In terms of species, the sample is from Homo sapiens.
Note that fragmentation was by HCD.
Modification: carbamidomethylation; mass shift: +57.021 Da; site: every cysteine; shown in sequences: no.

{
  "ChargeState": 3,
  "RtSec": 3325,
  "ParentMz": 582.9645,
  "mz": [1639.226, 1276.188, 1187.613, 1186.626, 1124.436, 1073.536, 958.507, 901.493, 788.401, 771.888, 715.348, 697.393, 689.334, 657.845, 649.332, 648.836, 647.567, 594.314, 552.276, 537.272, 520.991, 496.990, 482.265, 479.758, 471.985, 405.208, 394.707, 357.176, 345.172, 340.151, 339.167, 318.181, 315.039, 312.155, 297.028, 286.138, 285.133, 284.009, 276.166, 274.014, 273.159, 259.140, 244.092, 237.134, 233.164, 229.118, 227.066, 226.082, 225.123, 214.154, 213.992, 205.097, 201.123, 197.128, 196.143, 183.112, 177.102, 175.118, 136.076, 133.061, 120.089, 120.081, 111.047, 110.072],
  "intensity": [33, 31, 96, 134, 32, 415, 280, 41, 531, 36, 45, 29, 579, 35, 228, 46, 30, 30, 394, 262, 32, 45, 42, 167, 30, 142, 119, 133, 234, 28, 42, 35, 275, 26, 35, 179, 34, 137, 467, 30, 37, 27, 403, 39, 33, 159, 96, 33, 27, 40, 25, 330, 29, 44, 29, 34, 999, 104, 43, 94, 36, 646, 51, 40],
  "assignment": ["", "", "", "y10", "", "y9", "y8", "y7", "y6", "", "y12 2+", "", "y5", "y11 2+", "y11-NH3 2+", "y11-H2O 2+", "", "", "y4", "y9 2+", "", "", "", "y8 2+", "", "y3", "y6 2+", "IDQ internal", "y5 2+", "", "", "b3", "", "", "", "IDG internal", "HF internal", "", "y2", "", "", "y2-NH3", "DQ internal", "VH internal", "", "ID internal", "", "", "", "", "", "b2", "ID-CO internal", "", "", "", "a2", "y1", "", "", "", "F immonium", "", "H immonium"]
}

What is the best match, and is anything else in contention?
{"GFIDQIDGIVHFETR": 0.99}

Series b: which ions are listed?
b2 and b3.

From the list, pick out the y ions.
y1, y2, y3, y4, y5, y6, y7, y8, y9, y10, y11 and y12.

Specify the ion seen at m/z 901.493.
m/z 901.493 represents y7, namely the last 7 residues (IVHFETR), charge 1+.

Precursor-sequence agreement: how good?
m/z calculated: 582.9652. Resulting error: -1.2 ppm.